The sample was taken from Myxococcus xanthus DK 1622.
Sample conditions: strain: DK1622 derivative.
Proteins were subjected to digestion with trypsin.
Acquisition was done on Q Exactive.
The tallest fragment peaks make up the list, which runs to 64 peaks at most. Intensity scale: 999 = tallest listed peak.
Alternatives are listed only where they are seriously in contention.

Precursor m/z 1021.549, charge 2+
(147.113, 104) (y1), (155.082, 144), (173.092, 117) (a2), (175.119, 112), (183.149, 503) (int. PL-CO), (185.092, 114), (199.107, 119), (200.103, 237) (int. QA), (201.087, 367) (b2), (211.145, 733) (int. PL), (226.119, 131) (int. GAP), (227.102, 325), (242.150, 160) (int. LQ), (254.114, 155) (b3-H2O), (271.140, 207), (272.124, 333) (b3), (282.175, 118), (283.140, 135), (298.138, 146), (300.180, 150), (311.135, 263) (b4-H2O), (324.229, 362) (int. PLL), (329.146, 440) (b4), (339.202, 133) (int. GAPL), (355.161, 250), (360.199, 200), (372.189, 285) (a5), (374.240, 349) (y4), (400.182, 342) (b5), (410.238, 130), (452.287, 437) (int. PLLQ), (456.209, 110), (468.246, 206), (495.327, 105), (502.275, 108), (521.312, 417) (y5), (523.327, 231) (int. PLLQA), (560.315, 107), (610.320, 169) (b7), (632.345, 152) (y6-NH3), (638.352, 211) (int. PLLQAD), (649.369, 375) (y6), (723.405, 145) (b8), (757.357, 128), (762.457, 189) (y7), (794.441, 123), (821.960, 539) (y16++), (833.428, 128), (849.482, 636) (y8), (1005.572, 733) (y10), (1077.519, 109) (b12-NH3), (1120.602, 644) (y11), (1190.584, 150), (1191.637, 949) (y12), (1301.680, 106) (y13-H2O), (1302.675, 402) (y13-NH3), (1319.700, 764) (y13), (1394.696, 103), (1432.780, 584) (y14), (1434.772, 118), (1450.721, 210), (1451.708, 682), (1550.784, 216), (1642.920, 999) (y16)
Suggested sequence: AEAGAPLLQADGVSIQFGGLK
Est. probability: 99%
Modifications: none
Explained intensity: 75%
Bonds covered: 15 of 20
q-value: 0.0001
Neutral mass: 2041.083 Da
Order taken from the database: A1-E2, P6-L7, G12-V13, G18-L20